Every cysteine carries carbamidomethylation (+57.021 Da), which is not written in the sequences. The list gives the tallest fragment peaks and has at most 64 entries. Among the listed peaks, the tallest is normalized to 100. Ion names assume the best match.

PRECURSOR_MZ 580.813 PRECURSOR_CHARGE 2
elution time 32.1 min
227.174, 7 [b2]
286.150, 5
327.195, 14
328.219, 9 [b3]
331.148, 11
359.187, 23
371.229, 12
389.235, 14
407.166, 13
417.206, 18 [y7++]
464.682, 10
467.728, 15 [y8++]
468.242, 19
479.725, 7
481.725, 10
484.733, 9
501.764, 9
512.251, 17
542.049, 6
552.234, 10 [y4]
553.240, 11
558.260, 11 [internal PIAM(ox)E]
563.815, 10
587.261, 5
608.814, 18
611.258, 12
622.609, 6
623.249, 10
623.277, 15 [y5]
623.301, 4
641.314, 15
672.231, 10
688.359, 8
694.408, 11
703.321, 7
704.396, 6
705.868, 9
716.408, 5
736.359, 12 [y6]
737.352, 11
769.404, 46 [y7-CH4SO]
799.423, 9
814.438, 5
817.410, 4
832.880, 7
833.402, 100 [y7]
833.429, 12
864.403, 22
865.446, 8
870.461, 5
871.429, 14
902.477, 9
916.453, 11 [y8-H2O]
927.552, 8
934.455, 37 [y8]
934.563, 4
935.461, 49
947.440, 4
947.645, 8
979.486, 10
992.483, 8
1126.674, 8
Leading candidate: LITPIAM(ox)EEK
Match confidence: very strong, 99%
Molecular formula: C51H89N11O17S | Monoisotopic mass: 1159.6159 Da | Cleavages seen: 5 of 9 | From protein: Elongation factor Tu (tufA, Q99QM0) | Residues: 365-374 | Organism: Caulobacter vibrioides | Cleavage: one end was not made by the enzyme | Order not shown by the fragments: M7-K10

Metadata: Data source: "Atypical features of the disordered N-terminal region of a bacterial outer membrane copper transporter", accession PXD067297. Species sampled: Caulobacter vibrioides NA1000. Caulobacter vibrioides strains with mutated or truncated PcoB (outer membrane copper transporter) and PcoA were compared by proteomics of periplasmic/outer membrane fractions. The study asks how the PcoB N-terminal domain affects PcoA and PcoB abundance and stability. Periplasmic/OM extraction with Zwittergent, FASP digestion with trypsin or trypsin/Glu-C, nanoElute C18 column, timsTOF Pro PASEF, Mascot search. Sample conditions: strain: NA1000; medium: PYE. Proteolytic enzyme: trypsin. Data were collected on timsTOF Pro.